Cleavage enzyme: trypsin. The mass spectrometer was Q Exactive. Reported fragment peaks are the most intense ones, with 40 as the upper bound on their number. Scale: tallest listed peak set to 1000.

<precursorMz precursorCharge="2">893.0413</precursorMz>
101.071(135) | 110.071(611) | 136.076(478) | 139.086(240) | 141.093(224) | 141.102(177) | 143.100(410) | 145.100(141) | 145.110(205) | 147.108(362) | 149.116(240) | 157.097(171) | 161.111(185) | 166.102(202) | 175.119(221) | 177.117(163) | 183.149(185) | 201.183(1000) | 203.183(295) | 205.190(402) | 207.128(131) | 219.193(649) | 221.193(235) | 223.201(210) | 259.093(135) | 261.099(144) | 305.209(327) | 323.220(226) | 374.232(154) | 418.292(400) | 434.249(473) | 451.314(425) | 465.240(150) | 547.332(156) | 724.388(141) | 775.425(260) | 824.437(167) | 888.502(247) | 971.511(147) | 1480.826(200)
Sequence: (itraq8)-LGGNEIVSFLK(itraq8) - 0.90
Modifications: an iTRAQ 8-plex tag on the N-terminus and an iTRAQ 8-plex tag on K11
Chemical formula: C68[13C]14H137N19[15N]2O22
Mass error: +1.3 ppm
Share of listed intensity explained: 12%
Cleavages seen: 4 of 10
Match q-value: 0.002
Observed mass: 1784.068 Da
Interpreted peaks:
451.314,y1
418.292,b1
775.425,b5
888.502,b6